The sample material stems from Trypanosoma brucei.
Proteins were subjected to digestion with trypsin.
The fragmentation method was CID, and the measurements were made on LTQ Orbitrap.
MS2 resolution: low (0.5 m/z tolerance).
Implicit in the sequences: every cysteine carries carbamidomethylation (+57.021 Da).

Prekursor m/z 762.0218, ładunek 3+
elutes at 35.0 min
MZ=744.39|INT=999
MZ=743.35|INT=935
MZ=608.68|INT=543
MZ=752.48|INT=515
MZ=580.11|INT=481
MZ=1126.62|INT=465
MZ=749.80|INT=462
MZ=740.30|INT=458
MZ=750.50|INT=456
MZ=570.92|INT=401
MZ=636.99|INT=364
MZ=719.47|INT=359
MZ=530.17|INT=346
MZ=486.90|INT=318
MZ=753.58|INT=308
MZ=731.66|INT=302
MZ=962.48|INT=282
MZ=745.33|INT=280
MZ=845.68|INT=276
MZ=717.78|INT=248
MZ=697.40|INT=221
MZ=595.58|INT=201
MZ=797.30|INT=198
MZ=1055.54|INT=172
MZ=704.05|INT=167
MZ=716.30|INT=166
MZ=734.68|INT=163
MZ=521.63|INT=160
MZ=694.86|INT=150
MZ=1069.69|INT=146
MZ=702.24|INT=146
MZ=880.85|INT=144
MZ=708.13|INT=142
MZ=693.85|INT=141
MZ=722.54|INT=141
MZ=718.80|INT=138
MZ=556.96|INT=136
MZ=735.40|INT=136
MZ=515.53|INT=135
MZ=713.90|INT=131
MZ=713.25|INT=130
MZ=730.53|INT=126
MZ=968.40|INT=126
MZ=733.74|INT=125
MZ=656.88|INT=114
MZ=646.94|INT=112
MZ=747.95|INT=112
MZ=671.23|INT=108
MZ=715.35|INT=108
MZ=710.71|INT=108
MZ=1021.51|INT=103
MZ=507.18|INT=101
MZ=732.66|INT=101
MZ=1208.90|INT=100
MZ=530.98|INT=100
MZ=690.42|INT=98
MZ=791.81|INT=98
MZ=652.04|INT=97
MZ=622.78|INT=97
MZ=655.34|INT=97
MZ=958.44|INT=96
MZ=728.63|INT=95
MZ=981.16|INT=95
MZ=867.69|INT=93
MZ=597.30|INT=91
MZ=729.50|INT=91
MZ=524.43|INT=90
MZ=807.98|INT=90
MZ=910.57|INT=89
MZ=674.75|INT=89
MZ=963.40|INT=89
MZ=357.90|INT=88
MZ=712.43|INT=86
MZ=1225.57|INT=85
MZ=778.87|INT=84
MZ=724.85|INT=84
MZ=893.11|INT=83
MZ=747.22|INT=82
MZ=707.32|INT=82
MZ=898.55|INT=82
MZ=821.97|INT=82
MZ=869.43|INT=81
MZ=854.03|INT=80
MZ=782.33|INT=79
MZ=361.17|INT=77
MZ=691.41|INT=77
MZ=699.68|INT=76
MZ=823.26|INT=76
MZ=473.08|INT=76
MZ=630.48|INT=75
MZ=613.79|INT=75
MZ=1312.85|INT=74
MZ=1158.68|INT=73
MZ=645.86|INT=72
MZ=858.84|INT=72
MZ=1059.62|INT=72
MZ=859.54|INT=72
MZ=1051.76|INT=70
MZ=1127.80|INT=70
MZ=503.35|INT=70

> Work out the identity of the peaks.
361.17 [y2 +WR], 524.43 [y3 +Y], 595.58 [y4 +A], 797.30 [y6 +SD], 898.55 [y7 +T], 1126.62 [y10 +GGN], 1225.57 [y11 +V], 1312.85 [y12 +S], 656.88 [y12++], 719.47 [y20+++], 743.35 [y21+++ +A], 715.35 [b7], 859.54 [b9 +SG], 486.90 [b10++ +I], 1059.62 [b11 +S], 530.17 [b11++], 1158.68 [b12 +V], 580.11 [b12++], 608.68 [b13++ +G], 636.99 [b14++ +G], 693.85 [b15++ +N], 744.39 [b16++ +T], 845.68 [b18++ +SD], 962.48 [b20++ +AY], 1055.54 [b21++ +W], 697.40 [b7-H2O], 570.92 [b12-H2O++], 1069.69 [y9 or y20-H2O++], 1127.80 [y10 isotope]

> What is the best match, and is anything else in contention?
1) GAPSHHQSGISVGGNTSDAYWR (prob. 99%)